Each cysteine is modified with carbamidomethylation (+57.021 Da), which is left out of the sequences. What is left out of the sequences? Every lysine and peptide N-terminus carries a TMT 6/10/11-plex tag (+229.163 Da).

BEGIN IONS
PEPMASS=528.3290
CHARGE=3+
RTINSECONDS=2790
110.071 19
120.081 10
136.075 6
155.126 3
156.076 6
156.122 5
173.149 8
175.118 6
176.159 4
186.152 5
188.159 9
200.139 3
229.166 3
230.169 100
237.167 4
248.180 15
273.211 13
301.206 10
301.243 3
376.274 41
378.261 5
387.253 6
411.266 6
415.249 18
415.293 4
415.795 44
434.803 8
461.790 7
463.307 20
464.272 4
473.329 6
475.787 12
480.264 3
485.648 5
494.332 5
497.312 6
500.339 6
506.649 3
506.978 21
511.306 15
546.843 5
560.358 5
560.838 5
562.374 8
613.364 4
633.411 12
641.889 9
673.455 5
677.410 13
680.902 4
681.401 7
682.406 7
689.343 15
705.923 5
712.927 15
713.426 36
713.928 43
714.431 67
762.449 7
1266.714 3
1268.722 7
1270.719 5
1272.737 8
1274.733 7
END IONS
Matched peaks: 376.274: y1+ +K, 463.307: y2+ +S, 562.374: y3+ +V, 633.411: y4+ +A, 762.449: y5+ +E, 560.358: y6++ +K, 641.889: y7++ +Y, 301.206: b1+ +A, 464.272: b2+ +Y, 411.266: b3++ +K, 475.787: b4++ +E, 511.306: b5++ +A, 560.838: b6++ +V, 273.211: a1+, 136.075: imm Y, 230.169: tag ion
Top hit: AYKEAVSK
Assignment confidence: 99%
Competing matches: nothing close
Chemical formula: C64[13C]12H126N13[15N]3O19
Monoisotopic mass: 1581.9699 Da
Matched intensity: 35%
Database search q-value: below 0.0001
Source protein: Transcription factor A, mitochondrial (Tfam, P40630)
Protein positions: 108-115
Organism: Mus musculus
Observed mass: 1581.965 Da

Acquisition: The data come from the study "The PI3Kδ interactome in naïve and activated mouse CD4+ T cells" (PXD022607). The biological source of the sample is Mus musculus. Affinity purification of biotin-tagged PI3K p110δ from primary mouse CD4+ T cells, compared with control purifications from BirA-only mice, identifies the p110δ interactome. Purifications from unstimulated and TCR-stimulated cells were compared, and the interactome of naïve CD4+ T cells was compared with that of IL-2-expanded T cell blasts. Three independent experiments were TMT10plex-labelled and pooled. Streptavidin pull-down of p110δ-AviTag or control from lysates; in-gel trypsin digestion; TMT10plex labelling; high-pH reversed-phase fractionation; nLC-MS/MS on Q Exactive Plus with HCD. Enzyme used for proteolysis: trypsin. MS instrument: Q Exactive Plus | fragmentation: HCD.